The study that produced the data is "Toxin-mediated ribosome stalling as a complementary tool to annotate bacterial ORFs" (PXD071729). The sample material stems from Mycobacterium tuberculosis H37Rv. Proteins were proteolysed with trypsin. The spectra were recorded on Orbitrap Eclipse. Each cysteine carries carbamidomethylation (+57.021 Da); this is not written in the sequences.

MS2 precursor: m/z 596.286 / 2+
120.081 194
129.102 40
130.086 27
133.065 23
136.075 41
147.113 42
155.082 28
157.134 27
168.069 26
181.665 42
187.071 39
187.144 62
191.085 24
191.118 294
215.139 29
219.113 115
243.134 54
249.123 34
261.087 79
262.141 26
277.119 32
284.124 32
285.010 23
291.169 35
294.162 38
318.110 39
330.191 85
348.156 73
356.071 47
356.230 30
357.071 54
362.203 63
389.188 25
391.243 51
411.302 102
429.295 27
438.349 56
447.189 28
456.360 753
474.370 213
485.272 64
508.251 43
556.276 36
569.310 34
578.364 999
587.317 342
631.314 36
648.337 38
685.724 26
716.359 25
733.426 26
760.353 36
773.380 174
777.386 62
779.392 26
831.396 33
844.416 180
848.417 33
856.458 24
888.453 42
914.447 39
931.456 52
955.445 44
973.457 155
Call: AFEAGEPQASGK
Probability: 0.99
Modifications: none; Cleavages seen: 8 of 11; Order not fixed by the main ion series: A1-F2, P7-Q8, S10-G11
Peaks accounted for:
120.081 → F immonium
129.102 → y1-H2O
130.086 → y1-NH3
147.113 → y1
191.118 → a2
219.113 → b2
284.124 → internal GEP
291.169 → y3
294.162 → y6 2+
348.156 → b3
362.203 → y4
569.310 → y6-H2O
587.317 → y6
716.359 → y7
773.380 → y8
844.416 → y9
955.445 → y10-H2O
973.457 → y10